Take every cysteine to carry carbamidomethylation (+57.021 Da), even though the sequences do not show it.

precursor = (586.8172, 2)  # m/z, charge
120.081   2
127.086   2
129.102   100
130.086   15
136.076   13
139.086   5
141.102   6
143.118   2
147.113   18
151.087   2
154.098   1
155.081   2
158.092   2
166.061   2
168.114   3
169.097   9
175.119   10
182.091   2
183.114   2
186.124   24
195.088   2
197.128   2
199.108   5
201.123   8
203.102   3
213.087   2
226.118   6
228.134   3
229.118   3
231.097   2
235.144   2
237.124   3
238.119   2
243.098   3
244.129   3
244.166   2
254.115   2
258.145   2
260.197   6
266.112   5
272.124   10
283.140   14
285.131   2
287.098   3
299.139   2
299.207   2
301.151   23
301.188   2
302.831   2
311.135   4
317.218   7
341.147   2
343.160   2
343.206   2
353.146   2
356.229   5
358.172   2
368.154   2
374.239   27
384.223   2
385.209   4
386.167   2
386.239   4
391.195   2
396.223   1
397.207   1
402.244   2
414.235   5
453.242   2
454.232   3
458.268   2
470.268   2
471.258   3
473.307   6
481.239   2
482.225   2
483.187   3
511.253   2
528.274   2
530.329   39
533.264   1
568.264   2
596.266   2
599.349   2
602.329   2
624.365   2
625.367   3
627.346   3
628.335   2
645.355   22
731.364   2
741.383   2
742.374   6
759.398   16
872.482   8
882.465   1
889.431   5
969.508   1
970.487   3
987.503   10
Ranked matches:
#1 GKDLNN(+0.98)GVGGLK	0.99
Precursor error: +0.1 ppm
Matched intensity: 72%
Measured neutral mass: 1171.620 Da
Residues the ladder does not order: G1-K2
Peak assignments:
129.10 y1-H2O
530.33 y6
374.24 y4
186.12 b2
301.15 b3
645.36 y7
147.11 y1
759.40 y8
130.09 y1-NH3
283.14 b3-H2O
987.50 y10
272.12 internal N(+0.98)GV
169.10 b2-NH3
872.48 y9
201.12 internal DL-CO
317.22 y3
260.20 y2
473.31 y5
742.37 y8-NH3
414.24 b4
356.23 y4-H2O
386.24 a4
244.13 internal KD
471.26 internal KDLN
228.13 internal LN
229.12 internal DL
287.10 internal NN(+0.98)G
970.49 y10-NH3
168.11 b2-H2O
628.34 y7-NH3
386.17 internal NN(+0.98)GV
299.21 y3-H2O
511.25 b5-NH3
391.20 b8-H2O^2
343.16 internal DLN
528.27 b5
969.51 y10-H2O
396.22 b4-H2O
397.21 b4-NH3

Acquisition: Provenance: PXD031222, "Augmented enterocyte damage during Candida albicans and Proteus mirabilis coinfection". The study's record names Candida albicans and Proteus mirabilis HI4320. The sample: strain: HI4320; medium: KBM cell culture medium; treatment: none (unconditioned medium); time: 5 h. The peptides result from digestion with trypsin. The instrument in this experiment was Q Exactive HF.